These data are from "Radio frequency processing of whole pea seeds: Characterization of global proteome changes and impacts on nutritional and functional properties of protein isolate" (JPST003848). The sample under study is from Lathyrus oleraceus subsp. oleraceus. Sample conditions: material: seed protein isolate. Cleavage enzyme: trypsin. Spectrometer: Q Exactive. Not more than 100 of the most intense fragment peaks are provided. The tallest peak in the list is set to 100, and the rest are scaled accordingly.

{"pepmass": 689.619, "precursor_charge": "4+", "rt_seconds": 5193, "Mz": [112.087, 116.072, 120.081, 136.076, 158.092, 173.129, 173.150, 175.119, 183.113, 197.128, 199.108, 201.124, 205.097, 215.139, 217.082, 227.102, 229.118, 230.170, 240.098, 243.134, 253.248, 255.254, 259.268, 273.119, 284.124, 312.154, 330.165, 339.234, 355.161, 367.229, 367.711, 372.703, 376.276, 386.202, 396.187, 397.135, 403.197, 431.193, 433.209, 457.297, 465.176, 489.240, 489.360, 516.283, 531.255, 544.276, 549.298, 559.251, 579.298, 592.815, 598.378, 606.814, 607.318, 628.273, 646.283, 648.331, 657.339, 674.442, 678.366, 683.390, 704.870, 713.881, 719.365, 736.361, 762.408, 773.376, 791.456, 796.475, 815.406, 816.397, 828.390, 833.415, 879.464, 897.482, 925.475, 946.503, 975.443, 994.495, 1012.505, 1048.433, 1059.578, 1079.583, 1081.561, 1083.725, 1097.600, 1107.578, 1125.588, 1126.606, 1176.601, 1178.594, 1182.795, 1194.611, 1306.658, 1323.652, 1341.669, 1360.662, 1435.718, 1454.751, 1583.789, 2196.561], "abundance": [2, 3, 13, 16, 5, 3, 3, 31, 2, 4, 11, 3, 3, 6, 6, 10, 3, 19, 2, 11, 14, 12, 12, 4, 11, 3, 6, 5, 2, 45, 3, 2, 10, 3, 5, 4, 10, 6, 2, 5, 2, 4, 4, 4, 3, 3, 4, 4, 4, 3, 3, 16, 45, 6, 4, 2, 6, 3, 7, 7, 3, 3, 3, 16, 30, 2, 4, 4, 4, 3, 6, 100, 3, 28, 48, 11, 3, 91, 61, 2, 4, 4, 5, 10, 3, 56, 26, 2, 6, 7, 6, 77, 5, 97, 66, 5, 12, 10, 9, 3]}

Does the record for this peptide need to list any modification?
Yes. Modification list: a TMT 6/10/11-plex tag on the N-terminus.

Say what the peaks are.
y_1 +R: 175.119
y_5: 607.318
y_6 +E: 736.361
y_7 +P: 833.415
y_8 +L: 946.503
y_9 +L: 1059.578
b_1 +[TMT6plex]-H: 367.229
b_5: 762.408
b_6 +Y: 925.475
b_7 +S: 1012.505
b_8 +L: 1125.588
b_9++ +S: 606.814
b_10 +E: 1341.669
b_11 +L: 1454.751
b_12 +E: 1583.789
y_1-NH3: 158.092
y_2-NH3: 273.119
y_3-NH3: 386.202
y_7-H2O: 815.406
b_5-H2O++: 372.703
b_7-H2O: 994.495
b_8-H2O: 1107.578
b_9-H2O: 1194.611
b_10-H2O: 1323.652
b_11-NH3++: 719.365
a_1: 339.234
a_6: 897.482
a_8: 1097.600
internal-SL-CO: 173.129
internal-SL-H2O: 183.113
internal-PE-CO: 199.108
internal-SL: 201.124
internal-GF: 205.097
internal-EL-CO: 215.139
internal-SE: 217.082
internal-PE: 227.102
internal-LD: 229.118
internal-EL: 243.134
internal-PEG: 284.124
internal-LSE-H2O: 312.154
internal-LSE: 330.165
internal-PPSN: 396.187
internal-PEGF: 431.193
internal-GFLD: 433.209
internal-PEGFL: 544.276
internal-PPSNY: 559.251
internal-PPSNYS: 646.283
immonium R-NH3: 112.087
immonium F: 120.081
immonium Y: 136.076
intact tag: 230.170

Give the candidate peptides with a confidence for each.
[TMT6plex]-HPPSNYSLSELELLLPEGFLDR
Match confidence: almost certain, 99%

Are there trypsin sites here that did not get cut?
None present.

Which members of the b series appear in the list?
b1, b5, b6, b7, b8, b9, b10, b11 and b12.

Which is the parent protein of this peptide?
Glycosyltransferase (KIW84_020490, A0A9D4Y6H8, Pisum sativum), residues 317 to 338.

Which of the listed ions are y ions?
y1, y5, y6, y7, y8 and y9.